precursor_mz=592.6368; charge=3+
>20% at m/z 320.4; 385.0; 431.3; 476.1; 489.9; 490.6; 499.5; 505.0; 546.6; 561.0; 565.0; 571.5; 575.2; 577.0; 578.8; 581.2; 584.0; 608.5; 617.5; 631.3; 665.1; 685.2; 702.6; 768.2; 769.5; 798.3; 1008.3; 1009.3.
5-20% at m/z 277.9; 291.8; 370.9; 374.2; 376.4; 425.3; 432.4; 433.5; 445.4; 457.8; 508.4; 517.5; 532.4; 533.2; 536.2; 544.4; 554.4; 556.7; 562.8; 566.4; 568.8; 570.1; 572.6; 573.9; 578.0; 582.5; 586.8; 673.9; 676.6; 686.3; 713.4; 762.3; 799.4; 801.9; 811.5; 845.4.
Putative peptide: (tmt)-SQHGEPLLMEYSR (confidence 0.99)
Modified residues: a TMT 6/10/11-plex tag on the N-terminus | Molecular formula: C74[13C]4H123N20[15N]O24S | Monoisotopic mass: 1774.8875 Da | Error: +0.6 ppm | Cleavages seen: 7 of 12 | Protein: Galactose-1-phosphate uridylyltransferase (GALT, P07902) | Precursor neutral mass: 1774.889 Da
Fragment ions:
291.8: b3 2+
385.0: b5 2+
425.3: y3
433.5: b6 2+
445.4: b2
489.9: b7 2+
505.0: y8 2+
536.2: y4-H2O
546.6: b8 2+
554.4: a3 or y4
586.8: prec-H2O 3+
676.6: b10 2+
685.2: y5
686.3: y5 isotope
768.2: b5
798.3: y6
799.4: y6 isotope
1008.3: y8
1009.3: y8 isotope

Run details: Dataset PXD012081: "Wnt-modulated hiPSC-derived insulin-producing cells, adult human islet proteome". Species sampled: Homo sapiens. Experimental condition: run type: fraction series; material: hiPSC-derived pancreatic endocrine cells and adult pancreatic islets (mixed in TMT pool); extract: basic pH reversed-phase peptide fraction. The protein sample was treated with trypsin for digestion. MS instrument: Orbitrap Fusion | fragmentation: CID. Expect fragment mass errors of up to 0.5 m/z.